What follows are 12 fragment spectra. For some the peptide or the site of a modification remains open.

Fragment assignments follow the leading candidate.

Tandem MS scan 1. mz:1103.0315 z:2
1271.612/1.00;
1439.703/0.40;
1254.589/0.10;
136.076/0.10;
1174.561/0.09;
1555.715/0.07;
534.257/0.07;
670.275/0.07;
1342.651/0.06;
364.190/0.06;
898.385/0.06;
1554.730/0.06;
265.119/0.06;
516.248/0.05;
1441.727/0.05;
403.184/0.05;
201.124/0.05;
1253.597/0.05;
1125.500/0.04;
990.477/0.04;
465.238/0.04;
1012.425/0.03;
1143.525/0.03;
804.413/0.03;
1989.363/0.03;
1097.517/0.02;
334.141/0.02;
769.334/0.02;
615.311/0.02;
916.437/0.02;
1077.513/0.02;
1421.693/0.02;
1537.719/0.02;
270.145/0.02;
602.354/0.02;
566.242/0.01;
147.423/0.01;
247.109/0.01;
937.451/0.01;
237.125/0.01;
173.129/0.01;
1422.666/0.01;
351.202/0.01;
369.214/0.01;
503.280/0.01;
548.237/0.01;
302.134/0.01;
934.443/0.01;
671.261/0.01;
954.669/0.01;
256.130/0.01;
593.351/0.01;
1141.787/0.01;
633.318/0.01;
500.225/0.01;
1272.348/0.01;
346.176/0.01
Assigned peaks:
- 136.08: immonium Y
- 173.13: a2
- 201.12: b2
- 237.13: int YT-CO
- 247.11: int YT-H2O
- 265.12: int YT
- 302.13: int SVD
- 346.18: b3-H2O
- 364.19: b3
- 403.18: int TSVD
- 465.24: b4
- 503.28: y4
- 534.26: b5-H2O
- 602.35: y5
- 633.32: b6-H2O
- 804.41: y7
- 916.44: b9-H2O
- 934.44: b9
- 990.48: y9
- 1077.51: y10
- 1174.56: y11
- 1253.60: y12-H2O
- 1254.59: b13-H2O
- 1271.61: y12
- 1342.65: y13
- 1421.69: y14-H2O
- 1422.67: y14-NH3
- 1439.70: y14
- 1537.72: y15-NH3
- 1554.73: y15
Candidates: {"SLYTSVDPAPPSGESDVENLK": "secure, 99%"}
PTMs: none
Elemental formula: C95H149N23O37
Bonds covered: 13 of 20
Species: Trichoplusia ni
Neutral mass: 2204.048 Da

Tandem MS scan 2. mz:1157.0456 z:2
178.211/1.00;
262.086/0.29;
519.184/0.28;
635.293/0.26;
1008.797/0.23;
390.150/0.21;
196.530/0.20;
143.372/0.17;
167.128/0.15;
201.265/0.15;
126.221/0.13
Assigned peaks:
- 262.09: b2
- 390.15: b3
- 519.18: b4
- 635.29: y5
Candidates: {"NM[Oxidation]QEVTQYVQSLLQNMQDK": "uncertain, 60%"}
Neutral mass: 2312.077 Da

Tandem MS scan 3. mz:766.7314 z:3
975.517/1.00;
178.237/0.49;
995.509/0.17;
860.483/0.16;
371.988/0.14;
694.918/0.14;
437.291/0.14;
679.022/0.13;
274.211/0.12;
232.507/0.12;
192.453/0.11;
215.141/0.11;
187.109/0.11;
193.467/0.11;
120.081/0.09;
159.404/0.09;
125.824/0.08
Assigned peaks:
- 860.48: y7
- 975.52: b18++
Candidates: {"SSSSSYVVEIVDGKERIIDSK": "uncertain, 60%"}
Neutral mass: 2297.172 Da

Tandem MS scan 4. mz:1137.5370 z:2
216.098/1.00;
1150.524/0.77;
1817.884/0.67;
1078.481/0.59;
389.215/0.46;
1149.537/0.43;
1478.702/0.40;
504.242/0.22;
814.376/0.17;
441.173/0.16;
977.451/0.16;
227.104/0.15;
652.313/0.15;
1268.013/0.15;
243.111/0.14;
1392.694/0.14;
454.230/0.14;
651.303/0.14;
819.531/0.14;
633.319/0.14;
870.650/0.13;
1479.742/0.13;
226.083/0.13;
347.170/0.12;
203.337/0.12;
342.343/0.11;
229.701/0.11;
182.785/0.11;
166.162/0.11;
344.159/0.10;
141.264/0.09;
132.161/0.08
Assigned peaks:
- 216.10: b2
- 227.10: int PE
- 243.11: int NQ
- 344.16: int TNQ
- 389.22: y4
- 441.17: b4-NH3
- 454.23: int PELN
- 504.24: y5
- 651.30: y6
- 814.38: y7
- 977.45: y8
- 1078.48: y9
- 1149.54: y10
Candidates: {"NTNQPELNTIATYYFDGQGK": "probable, 90%"}
PTMs: none
Elemental formula: C100H148N26O35
Bonds covered: 8 of 19
Species: Trichoplusia ni
Neutral mass: 2273.059 Da

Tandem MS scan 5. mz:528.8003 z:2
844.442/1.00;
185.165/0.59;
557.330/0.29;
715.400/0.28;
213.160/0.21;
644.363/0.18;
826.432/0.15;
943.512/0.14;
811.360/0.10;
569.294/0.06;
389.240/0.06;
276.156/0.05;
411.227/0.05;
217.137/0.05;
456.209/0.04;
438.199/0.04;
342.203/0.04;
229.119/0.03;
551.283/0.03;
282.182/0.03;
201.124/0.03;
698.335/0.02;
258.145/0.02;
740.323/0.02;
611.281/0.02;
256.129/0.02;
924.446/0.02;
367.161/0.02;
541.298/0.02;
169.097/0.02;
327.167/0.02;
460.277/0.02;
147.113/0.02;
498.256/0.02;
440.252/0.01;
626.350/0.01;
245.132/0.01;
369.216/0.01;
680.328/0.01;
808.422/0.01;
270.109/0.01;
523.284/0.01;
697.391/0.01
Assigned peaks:
- 147.11: y1
- 169.10: int PA
- 185.17: a2
- 201.12: int VE-CO
- 213.16: b2
- 229.12: int VE
- 256.13: int ASP
- 258.15: y2-H2O
- 276.16: y2
- 282.18: int PAI
- 327.17: int ASPA
- 342.20: b3
- 369.22: int SPAI
- 389.24: y3
- 411.23: int PAIE
- 460.28: y4
- 557.33: y5
- 626.35: y6-H2O
- 644.36: y6
- 697.39: y7-H2O
- 715.40: y7
- 826.43: y8-H2O
- 844.44: y8
- 943.51: y9
Candidates: {"LVEASPAIEK": "secure, 99%"}
PTMs: none
Elemental formula: C47H81N11O16
Bonds covered: 9 of 9
Species: Trichoplusia ni
Neutral mass: 1055.586 Da

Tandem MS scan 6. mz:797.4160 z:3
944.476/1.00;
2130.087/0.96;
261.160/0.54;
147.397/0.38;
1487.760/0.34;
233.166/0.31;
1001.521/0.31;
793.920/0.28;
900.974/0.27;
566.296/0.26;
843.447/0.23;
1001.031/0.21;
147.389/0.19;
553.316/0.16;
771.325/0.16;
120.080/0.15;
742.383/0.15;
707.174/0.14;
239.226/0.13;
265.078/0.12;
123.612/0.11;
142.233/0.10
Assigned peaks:
- 120.08: immonium F
- 233.17: a2
- 261.16: b2
- 566.30: y11++
- 793.92: y15++
- 843.45: y16++
- 900.97: y17++
- 944.48: y18++
- 1001.03: y19++
- 1487.76: y14
- 2130.09: y20
Candidates: {"LFEISDVVLQDSAAETGAVNRR": "probable, 90%"}
PTMs: none
Elemental formula: C102H168N30O36
Bonds covered: 8 of 21
Species: Trichoplusia ni
Neutral mass: 2389.226 Da

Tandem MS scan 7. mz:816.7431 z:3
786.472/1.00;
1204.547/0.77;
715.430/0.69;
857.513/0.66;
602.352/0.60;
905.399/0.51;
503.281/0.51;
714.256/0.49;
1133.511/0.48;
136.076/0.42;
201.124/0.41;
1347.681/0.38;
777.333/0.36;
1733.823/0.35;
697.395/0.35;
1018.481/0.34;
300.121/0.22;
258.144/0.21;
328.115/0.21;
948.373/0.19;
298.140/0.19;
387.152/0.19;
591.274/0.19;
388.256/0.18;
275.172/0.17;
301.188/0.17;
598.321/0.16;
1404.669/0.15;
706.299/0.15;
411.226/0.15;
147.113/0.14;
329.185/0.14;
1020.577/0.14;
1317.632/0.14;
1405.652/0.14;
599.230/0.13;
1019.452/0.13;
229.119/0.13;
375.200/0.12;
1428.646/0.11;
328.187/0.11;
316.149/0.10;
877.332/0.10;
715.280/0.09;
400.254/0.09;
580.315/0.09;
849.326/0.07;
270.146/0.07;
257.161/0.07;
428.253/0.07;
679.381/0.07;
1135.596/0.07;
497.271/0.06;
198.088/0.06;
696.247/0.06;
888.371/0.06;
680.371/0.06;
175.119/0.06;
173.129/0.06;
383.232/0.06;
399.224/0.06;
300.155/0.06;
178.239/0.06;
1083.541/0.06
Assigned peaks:
- 136.08: immonium Y
- 147.11: y1
- 173.13: int VT-CO
- 198.09: b3-H2O
- 201.12: int VT
- 229.12: int DL
- 257.16: y2-H2O
- 258.14: y2-NH3
- 275.17: y2
- 300.12: int PSD
- 301.19: a4
- 328.12: int PDD
- 328.19: int LVD
- 329.19: b4
- 387.15: int PSDS
- 388.26: y3
- 399.22: int ALVD
- 400.25: a5
- 428.25: b5
- 503.28: y4
- 598.32: b7-H2O
- 599.23: int PSDSPD
- 602.35: y5
- 697.40: b8-H2O
- 715.43: y6
- 786.47: y7
- 857.51: y8
- 1020.58: y9
- 1083.54: b12-H2O
- 1135.60: y10
- 1347.68: y12
- 1428.65: b15
- 1733.82: y16
Candidates: {"GTGIVTSVPSDSPDDYAALVDLQK": "secure, 99%"}
PTMs: none
Elemental formula: C106H170N26O40
Bonds covered: 14 of 23
Neutral mass: 2447.207 Da

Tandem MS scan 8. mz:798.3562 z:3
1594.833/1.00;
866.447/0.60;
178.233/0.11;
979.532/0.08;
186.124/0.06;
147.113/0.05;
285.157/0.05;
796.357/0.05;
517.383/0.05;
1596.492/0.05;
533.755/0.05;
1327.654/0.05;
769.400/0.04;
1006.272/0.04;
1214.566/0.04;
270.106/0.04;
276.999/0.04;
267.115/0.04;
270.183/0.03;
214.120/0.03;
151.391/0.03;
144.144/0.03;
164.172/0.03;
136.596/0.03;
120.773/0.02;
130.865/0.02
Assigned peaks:
- 267.12: a2
- 769.40: y7
- 866.45: y8
- 979.53: y9
Candidates: {"M[Oxidation]FDYTDC[Carbamidomethyl]PDGPVLPGAHSIER": "uncertain, 60%"}
Neutral mass: 2392.047 Da

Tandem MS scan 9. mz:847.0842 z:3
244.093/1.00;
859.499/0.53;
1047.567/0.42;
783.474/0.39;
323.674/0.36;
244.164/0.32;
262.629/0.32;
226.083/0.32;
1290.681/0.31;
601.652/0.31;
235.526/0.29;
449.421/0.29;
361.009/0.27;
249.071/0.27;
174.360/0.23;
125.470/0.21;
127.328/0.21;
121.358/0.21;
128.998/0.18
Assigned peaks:
- 244.09: b3-H2O
- 244.16: y2
- 859.50: y8
- 1047.57: y10
Candidates: {"SSSVTTSQGDVSLNESTSSINLTPK": "uncertain, 60%"}
Neutral mass: 2538.231 Da

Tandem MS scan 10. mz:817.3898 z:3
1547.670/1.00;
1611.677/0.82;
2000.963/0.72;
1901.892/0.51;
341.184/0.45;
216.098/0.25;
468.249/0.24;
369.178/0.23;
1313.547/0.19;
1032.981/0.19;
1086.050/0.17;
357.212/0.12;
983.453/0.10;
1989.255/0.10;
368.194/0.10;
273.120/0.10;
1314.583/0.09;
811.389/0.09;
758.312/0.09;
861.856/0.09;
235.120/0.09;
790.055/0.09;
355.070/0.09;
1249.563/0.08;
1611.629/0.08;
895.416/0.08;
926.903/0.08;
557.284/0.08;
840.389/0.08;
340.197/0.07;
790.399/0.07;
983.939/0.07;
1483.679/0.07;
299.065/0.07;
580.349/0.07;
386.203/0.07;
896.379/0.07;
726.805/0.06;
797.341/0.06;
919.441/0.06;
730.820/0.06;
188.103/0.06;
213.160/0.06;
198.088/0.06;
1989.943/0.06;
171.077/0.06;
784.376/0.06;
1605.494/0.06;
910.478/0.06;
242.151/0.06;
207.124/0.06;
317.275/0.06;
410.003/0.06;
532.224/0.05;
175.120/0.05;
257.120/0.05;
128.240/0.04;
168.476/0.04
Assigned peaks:
- 175.12: y1
- 188.10: a2
- 198.09: b2-H2O
- 216.10: b2
- 273.12: b3
- 357.21: int SGIV
- 368.19: b4-H2O
- 369.18: b4-NH3
- 386.20: b4
- 468.25: b5-NH3
- 557.28: y5
- 580.35: b6-H2O
- 797.34: y15-H2O++
- 811.39: parent-H2O+++
- 840.39: y8
- 861.86: y16-NH3++
- 926.90: y17++
- 983.45: y18++
- 1032.98: y19++
- 1313.55: y13-CH4SO
- 1547.67: y15-CH4SO
- 1611.68: y15
- 1901.89: y18-CH4SO
- 2000.96: y19-CH4SO
Candidates: {"QSGIVLLQPHGM[Oxidation]EGM[Oxidation]GPEHSSAR": "probable, 90%"}
PTMs: oxidation on M12 and oxidation on M15
Elemental formula: C101H164N32O35S2
Bonds covered: 9 of 22
Species: Trichoplusia ni
Neutral mass: 2449.148 Da

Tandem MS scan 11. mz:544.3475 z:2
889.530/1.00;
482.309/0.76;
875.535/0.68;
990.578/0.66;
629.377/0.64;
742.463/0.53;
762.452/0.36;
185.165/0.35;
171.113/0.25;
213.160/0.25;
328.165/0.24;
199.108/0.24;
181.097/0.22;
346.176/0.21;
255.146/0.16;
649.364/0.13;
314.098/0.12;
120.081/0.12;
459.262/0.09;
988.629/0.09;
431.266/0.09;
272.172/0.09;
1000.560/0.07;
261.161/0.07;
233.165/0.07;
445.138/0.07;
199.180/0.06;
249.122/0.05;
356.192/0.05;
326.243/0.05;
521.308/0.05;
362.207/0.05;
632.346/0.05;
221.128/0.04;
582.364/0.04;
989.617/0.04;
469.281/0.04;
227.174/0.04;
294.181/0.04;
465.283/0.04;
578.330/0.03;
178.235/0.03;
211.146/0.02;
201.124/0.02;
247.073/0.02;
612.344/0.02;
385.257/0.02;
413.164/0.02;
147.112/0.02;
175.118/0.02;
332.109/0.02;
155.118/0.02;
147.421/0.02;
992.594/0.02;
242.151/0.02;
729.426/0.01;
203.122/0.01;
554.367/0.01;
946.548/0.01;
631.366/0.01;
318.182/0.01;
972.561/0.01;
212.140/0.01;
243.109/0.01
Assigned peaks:
- 120.08: immonium F
- 147.11: y1
- 185.17: a2
- 213.16: b2
- 261.16: y4++
- 294.18: y2
- 326.24: b3
- 356.19: int LQN
- 469.28: int LLQN
- 521.31: y4
- 632.35: y5-NH3
- 649.36: y5
- 762.45: y6
- 875.54: y7
- 988.63: y8
Candidates: {"VLLLQNLFK": "secure, 99%"}
PTMs: none
Elemental formula: C53H90N12O12
Bonds covered: 7 of 8
Species: Trichoplusia ni
Neutral mass: 1086.680 Da

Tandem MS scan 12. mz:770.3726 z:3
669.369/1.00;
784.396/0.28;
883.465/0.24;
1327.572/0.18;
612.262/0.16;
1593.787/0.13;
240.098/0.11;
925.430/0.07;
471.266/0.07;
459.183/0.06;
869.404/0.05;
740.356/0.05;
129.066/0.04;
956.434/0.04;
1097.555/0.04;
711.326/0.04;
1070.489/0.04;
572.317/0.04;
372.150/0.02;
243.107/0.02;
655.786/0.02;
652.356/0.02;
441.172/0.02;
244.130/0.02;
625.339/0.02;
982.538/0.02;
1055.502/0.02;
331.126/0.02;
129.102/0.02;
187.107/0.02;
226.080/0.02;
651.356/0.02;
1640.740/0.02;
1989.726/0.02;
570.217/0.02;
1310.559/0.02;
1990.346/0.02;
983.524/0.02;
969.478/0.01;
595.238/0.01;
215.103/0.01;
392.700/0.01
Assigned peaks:
- 187.11: int DV-CO
- 215.10: int DV
- 240.10: b2-H2O
- 243.11: int QN
- 331.13: int NSE
- 372.15: b3
- 392.70: y8++
- 441.17: b4-H2O
- 459.18: b4
- 471.27: y5
- 570.22: b5-H2O
- 572.32: y6
- 612.26: int PPSSQD
- 651.36: y7-H2O
- 655.79: b12-NH3++
- 669.37: y7
- 740.36: y15-NH3++
- 784.40: y8
- 869.40: b16++
- 883.47: y9
- 969.48: y19++
- 982.54: y10
- 1097.56: y11
- 1310.56: b12-NH3
- 1327.57: b12
- 1593.79: y16
- 1640.74: b15
Candidates: {"[Acetyl]-SQNSEKPPSSQDVVDPTGPAAR": "probable, 90%"}
PTMs: acetylation on the N-terminus
Elemental formula: C95H153N29O38
Bonds covered: 10 of 21
Species: Trichoplusia ni
Neutral mass: 2308.096 Da

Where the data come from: The study covers Spodoptera frugiperda and Trichoplusia ni. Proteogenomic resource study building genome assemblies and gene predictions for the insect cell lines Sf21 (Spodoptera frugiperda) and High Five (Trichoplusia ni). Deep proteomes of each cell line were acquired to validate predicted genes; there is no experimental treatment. Enzymatic digestion was performed using trypsin. Processing: isotope clusters collapsed and converted to charge 1; other peaks left as measured.